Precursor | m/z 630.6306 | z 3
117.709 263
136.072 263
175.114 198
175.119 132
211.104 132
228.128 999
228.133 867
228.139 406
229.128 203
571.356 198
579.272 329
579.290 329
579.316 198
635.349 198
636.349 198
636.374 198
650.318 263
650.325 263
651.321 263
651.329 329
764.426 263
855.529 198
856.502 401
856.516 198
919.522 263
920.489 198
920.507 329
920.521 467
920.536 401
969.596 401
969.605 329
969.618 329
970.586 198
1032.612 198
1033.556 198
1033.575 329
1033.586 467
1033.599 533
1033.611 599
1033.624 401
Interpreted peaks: 579.290 is y4; 650.325 is y5; 175.119 is y1
Peptide candidates: {"EIDAGEYDYAIAFQER": 0.60}

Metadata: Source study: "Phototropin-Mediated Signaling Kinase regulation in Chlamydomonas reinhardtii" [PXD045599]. This sample is of Chlamydomonas reinhardtii origin. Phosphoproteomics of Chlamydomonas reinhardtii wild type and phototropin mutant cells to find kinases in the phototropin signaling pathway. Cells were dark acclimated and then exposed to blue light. The protease here was trypsin. Mass spectrometer: TripleTOF 5600.